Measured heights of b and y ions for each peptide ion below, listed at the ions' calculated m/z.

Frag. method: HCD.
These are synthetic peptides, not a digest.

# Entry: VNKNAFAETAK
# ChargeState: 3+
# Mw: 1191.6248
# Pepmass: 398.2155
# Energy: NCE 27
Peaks
- 147.11 = 21.5 <y1>
- 214.12 = 4.6 <b2>
- 218.15 = 8.8 <y2>
- 260.14 = 2.8 <y5^2>
- 264.15 = 3.1 <b5^2>
- 319.20 = 21.2 <y3>
- 333.68 = 8.9 <y6^2>
- 337.68 = 2.9 <b6^2>
- 369.20 = 2.6 <y7^2>
- 437.72 = 3.4 <b8^2>
- 448.24 = 28.1 <y4>
- 456.26 = 6.0 <b4>
- 490.26 = 23.9 <y9^2>
- 519.28 = 86.5 <y5>
- 523.77 = 3.2 <b10^2>
- 527.29 = 14.2 <b5>
- 547.29 = 100.0 <y10^2>
- 666.35 = 15.7 <y6>
- 674.36 = 3.1 <b6>
- 737.38 = 9.9 <y7>
- 851.43 = 26.8 <y8>

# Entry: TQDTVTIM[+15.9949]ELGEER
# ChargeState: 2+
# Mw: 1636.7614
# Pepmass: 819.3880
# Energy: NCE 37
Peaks
- 175.12 = 36.6 <y1>
- 230.11 = 100.0 <b2>
- 304.16 = 38.2 <y2>
- 345.14 = 46.5 <b3>
- 433.20 = 4.9 <y3>
- 446.19 = 19.8 <b4>
- 490.23 = 33.8 <y4>
- 603.31 = 46.3 <y5>
- 732.35 = 29.2 <y6>
- 879.39 = 30.6 <y7>
- 992.47 = 16.8 <y8>
- 1093.52 = 46.3 <y9>
- 1192.59 = 9.3 <y10>
- 1293.64 = 7.6 <y11>
- 1408.66 = 11.8 <y12>

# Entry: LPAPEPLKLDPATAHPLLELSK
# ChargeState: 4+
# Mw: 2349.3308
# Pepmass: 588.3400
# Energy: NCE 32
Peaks
- 147.11 = 20.1 <y1>
- 211.14 = 36.5 <b2>
- 234.14 = 10.8 <y2>
- 282.18 = 14.9 <b3>
- 347.23 = 7.6 <y3>
- 400.25 = 22.8 <y7^2>
- 426.25 = 7.7 <y12^3>
- 468.78 = 12.5 <y8^2>
- 476.27 = 5.8 <y4>
- 508.28 = 9.0 <b5>
- 537.81 = 4.2 <b10^2>
- 544.98 = 5.4 <y15^3>
- 550.31 = 4.4 <b16^3>
- 554.82 = 5.0 <y10^2>
- 590.34 = 8.2 <y11^2>
- 605.33 = 8.2 <b6>
- 615.03 = 54.6 <y17^3>
- 638.87 = 71.5 <y12^2>
- 658.04 = 5.3 <y18^3>
- 690.39 = 100.0 <y19^3>
- 696.38 = 17.3 <y13^2>
- 702.44 = 7.3 <y6>
- 714.07 = 46.3 <y20^3>
- 718.41 = 5.6 <b7>
- 746.42 = 29.4 <y21^3>
- 752.92 = 15.2 <y14^2>
- 799.49 = 62.7 <y7>
- 816.97 = 11.2 <y15^2>
- 922.04 = 19.6 <y17^2>
- 936.55 = 10.1 <y8>
- 986.56 = 3.7 <y18^2>
- 1007.59 = 4.7 <y9>
- 1035.09 = 7.1 <y19^2>
- 1276.73 = 7.0 <y12>

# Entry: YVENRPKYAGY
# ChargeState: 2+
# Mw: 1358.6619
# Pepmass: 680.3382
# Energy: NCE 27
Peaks
- 182.08 = 25.7 <y1>
- 239.10 = 23.1 <y2>
- 263.14 = 52.2 <b2>
- 310.14 = 15.9 <y3>
- 392.18 = 8.5 <b3>
- 444.24 = 5.1 <b7^2>
- 473.20 = 11.3 <y4>
- 484.75 = 19.7 <y8^2>
- 525.77 = 30.0 <b8^2>
- 549.27 = 32.1 <y9^2>
- 561.29 = 55.3 <b9^2>
- 589.80 = 26.1 <b10^2>
- 598.81 = 53.2 <y10^2>
- 601.30 = 2.9 <y5>
- 662.33 = 27.6 <b5>
- 698.35 = 18.4 <y6>
- 854.45 = 8.2 <y7>
- 887.47 = 41.7 <b7>
- 968.49 = 23.8 <y8>
- 1050.54 = 26.6 <b8>
- 1097.54 = 100.0 <y9>
- 1121.57 = 8.3 <b9>
- 1178.60 = 5.1 <b10>
- 1196.61 = 13.0 <y10>

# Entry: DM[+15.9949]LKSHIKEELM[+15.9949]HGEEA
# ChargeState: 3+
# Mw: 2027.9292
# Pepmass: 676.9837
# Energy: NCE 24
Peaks
- 219.10 = 8.1 <y2>
- 263.07 = 13.5 <b2>
- 376.15 = 5.3 <b3>
- 421.22 = 6.5 <b7^2>
- 485.26 = 27.7 <b8^2>
- 504.25 = 4.4 <b4>
- 542.22 = 7.6 <y5>
- 549.78 = 13.1 <b9^2>
- 594.76 = 24.4 <y10^2>
- 614.31 = 100.0 <b10^2>
- 651.31 = 11.3 <y11^2>
- 728.34 = 7.9 <b6>
- 744.37 = 11.7 <b12^2>
- 763.35 = 11.9 <y13^2>
- 812.89 = 16.6 <b13^2>
- 827.40 = 10.4 <y14^2>
- 841.41 = 16.8 <b14^2>
- 841.42 = 16.8 <b7>
- 883.94 = 17.9 <y15^2>
- 905.93 = 22.7 <b15^2>
- 1060.43 = 8.5 <y9>

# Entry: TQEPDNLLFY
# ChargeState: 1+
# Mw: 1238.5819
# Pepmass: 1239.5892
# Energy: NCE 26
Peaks
- 230.11 = 5.8 <b2>
- 329.15 = 1.7 <y2>
- 359.16 = 11.4 <b3>
- 442.23 = 1.1 <y3>
- 555.32 = 0.9 <y4>
- 571.24 = 4.6 <b5>
- 685.28 = 18.9 <b6>
- 784.39 = 3.3 <y6>
- 798.36 = 100.0 <b7>
- 881.44 = 89.9 <y7>
- 911.45 = 89.3 <b8>
- 1010.48 = 20.1 <y8>
- 1058.52 = 59.5 <b9>
- 1138.54 = 0.9 <y9>

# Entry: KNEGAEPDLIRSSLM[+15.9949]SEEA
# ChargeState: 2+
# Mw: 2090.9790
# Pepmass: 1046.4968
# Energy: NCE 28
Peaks
- 219.10 = 30.9 <y2>
- 243.15 = 20.2 <b2>
- 372.19 = 24.2 <b3>
- 500.25 = 25.8 <b5>
- 629.29 = 100.0 <b6>
- 829.41 = 40.0 <b15^2>
- 832.40 = 42.3 <y15^2>
- 841.37 = 35.5 <b8>
- 872.93 = 24.8 <b16^2>
- 937.45 = 61.7 <b17^2>
- 1001.97 = 95.8 <b18^2>
- 1025.46 = 27.2 <y9>
- 1463.70 = 32.9 <y13>

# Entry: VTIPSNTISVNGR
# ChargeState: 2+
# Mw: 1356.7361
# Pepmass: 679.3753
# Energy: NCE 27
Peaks
- 175.12 = 0.2 <y1>
- 201.12 = 9.7 <b2>
- 232.14 = 0.8 <y2>
- 314.21 = 0.6 <b3>
- 346.18 = 2.5 <y3>
- 411.26 = 0.3 <b4>
- 430.73 = 0.2 <y8^2>
- 445.25 = 1.8 <y4>
- 474.25 = 0.1 <y9^2>
- 498.29 = 0.1 <b5>
- 522.78 = 100.0 <y10^2>
- 532.28 = 12.7 <y5>
- 579.32 = 22.4 <y11^2>
- 612.34 = 0.3 <b6>
- 629.84 = 0.1 <y12^2>
- 645.37 = 5.8 <y6>
- 713.38 = 0.3 <b7>
- 746.42 = 3.9 <y7>
- 826.47 = 0.1 <b8>
- 860.46 = 4.3 <y8>
- 947.49 = 5.7 <y9>
- 1044.54 = 55.2 <y10>
- 1157.63 = 2.4 <y11>
- 1258.68 = 0.3 <y12>

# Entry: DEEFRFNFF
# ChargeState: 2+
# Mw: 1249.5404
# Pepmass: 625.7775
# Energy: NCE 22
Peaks
- 166.09 = 100.0 <y1>
- 245.08 = 78.3 <b2>
- 313.15 = 70.6 <y2>
- 374.12 = 36.2 <b3>
- 412.68 = 0.9 <b6^2>
- 427.20 = 4.7 <y3>
- 469.70 = 29.9 <b7^2>
- 503.74 = 8.9 <y7^2>
- 521.19 = 3.7 <b4>
- 543.24 = 97.7 <b8^2>
- 568.26 = 1.1 <y8^2>
- 574.27 = 8.9 <y4>
- 677.29 = 23.3 <b5>
- 730.37 = 19.9 <y5>
- 824.36 = 16.2 <b6>
- 877.44 = 35.9 <y6>
- 938.40 = 85.1 <b7>
- 1006.48 = 43.6 <y7>
- 1085.47 = 65.4 <b8>

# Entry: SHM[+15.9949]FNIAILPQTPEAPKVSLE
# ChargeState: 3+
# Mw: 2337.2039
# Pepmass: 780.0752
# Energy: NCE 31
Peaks
- 148.06 = 12.5 <y1>
- 225.10 = 11.1 <b2>
- 261.14 = 7.3 <y2>
- 317.13 = 2.5 <b5^2>
- 348.18 = 3.1 <y3>
- 372.13 = 14.2 <b3>
- 373.67 = 8.1 <b6^2>
- 409.19 = 20.4 <b7^2>
- 447.24 = 2.9 <y4>
- 465.73 = 6.9 <b8^2>
- 485.27 = 36.7 <y9^2>
- 519.20 = 6.8 <b4>
- 535.79 = 7.2 <y10^2>
- 575.34 = 4.5 <y5>
- 599.82 = 1.3 <y11^2>
- 633.24 = 20.1 <b5>
- 648.35 = 33.3 <y12^2>
- 672.39 = 57.1 <y6>
- 704.89 = 4.7 <y13^2>
- 743.43 = 24.7 <y7>
- 746.33 = 43.9 <b6>
- 817.37 = 88.8 <b7>
- 872.47 = 7.9 <y8>
- 882.44 = 1.4 <b16^2>
- 930.45 = 84.2 <b8>
- 969.53 = 100.0 <y9>
- 1043.53 = 54.8 <b9>
- 1070.57 = 30.2 <y10>
- 1198.63 = 4.2 <y11>
- 1295.68 = 46.6 <y12>
- 1408.77 = 2.3 <y13>

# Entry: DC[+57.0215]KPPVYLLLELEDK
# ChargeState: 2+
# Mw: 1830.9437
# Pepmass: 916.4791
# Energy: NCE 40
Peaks
- 147.11 = 44.5 <y1>
- 262.14 = 100.0 <y2>
- 276.06 = 77.2 <b2>
- 391.18 = 31.2 <y3>
- 404.16 = 5.6 <b3>
- 430.70 = 3.5 <b7^2>
- 487.24 = 6.7 <b8^2>
- 501.21 = 21.0 <b4>
- 504.27 = 56.2 <y4>
- 543.79 = 2.4 <b9^2>
- 633.31 = 32.4 <y5>
- 666.38 = 5.8 <y11^2>
- 714.90 = 40.0 <y12^2>
- 746.39 = 44.4 <y6>
- 859.48 = 34.5 <y7>
- 860.40 = 5.5 <b7>
- 972.56 = 21.4 <y8>
- 973.48 = 8.3 <b8>
- 1086.57 = 4.3 <b9>
- 1135.62 = 27.1 <y9>
- 1234.69 = 8.8 <y10>
- 1331.75 = 15.6 <y11>
- 1428.80 = 14.5 <y12>

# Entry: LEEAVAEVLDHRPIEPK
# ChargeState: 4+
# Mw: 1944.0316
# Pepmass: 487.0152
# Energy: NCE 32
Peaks
- 147.11 = 16.2 <y1>
- 243.13 = 45.7 <b2>
- 244.17 = 88.0 <y2>
- 368.88 = 3.0 <y9^3>
- 372.18 = 15.7 <b3>
- 438.76 = 72.9 <y7^2>
- 443.21 = 25.5 <b4>
- 468.59 = 8.5 <y12^3>
- 487.26 = 36.9 <b13^3>
- 496.27 = 22.3 <y8^2>
- 525.29 = 2.8 <y14^3>
- 542.28 = 10.6 <b5>
- 552.81 = 61.8 <y9^2>
- 568.31 = 3.0 <y15^3>
- 583.34 = 11.6 <y5>
- 600.32 = 3.1 <b16^3>
- 602.35 = 64.6 <y10^2>
- 613.32 = 6.2 <b6>
- 666.87 = 45.3 <y11^2>
- 702.39 = 100.0 <y12^2>
- 730.38 = 4.9 <b13^2>
- 739.45 = 6.2 <y6>
- 742.36 = 7.4 <b7>
- 751.92 = 22.3 <y13^2>
- 787.44 = 21.6 <y14^2>
- 876.51 = 14.5 <y7>
- 991.53 = 11.3 <y8>
- 1104.62 = 5.3 <y9>

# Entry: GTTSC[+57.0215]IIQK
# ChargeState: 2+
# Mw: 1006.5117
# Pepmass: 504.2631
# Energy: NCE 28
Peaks
- 147.11 = 59.0 <y1>
- 159.08 = 32.0 <b2>
- 275.17 = 27.3 <y2>
- 331.19 = 6.9 <y5^2>
- 374.70 = 7.4 <y6^2>
- 388.26 = 23.7 <y3>
- 425.23 = 28.6 <y7^2>
- 501.34 = 15.7 <y4>
- 661.37 = 58.6 <y5>
- 748.40 = 100.0 <y6>
- 849.45 = 94.2 <y7>

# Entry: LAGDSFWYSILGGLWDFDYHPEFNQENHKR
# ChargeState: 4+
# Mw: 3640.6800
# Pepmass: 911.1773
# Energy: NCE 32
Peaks
- 175.12 = 70.3 <y1>
- 185.13 = 39.0 <b2>
- 242.15 = 17.6 <b3>
- 303.21 = 9.3 <y2>
- 357.18 = 18.0 <b4>
- 440.27 = 8.7 <y3>
- 554.32 = 21.4 <y4>
- 591.28 = 20.7 <b6>
- 649.82 = 54.2 <y10^2>
- 683.36 = 7.7 <y5>
- 718.34 = 26.0 <y11^2>
- 721.32 = 11.7 <y16^3>
- 777.36 = 29.0 <b7>
- 799.88 = 38.3 <y12^2>
- 811.42 = 11.2 <y6>
- 857.39 = 17.5 <y13^2>
- 930.92 = 48.2 <y14^2>
- 940.42 = 12.6 <b8>
- 988.44 = 67.6 <y15^2>
- 1072.53 = 17.3 <y8>
- 1081.48 = 73.1 <y16^2>
- 1166.53 = 29.4 <y18^2>
- 1195.04 = 87.1 <y19^2>
- 1251.58 = 23.4 <y20^2>
- 1253.62 = 22.4 <b11>
- 1298.62 = 100.0 <y10>
- 1435.68 = 15.8 <y11>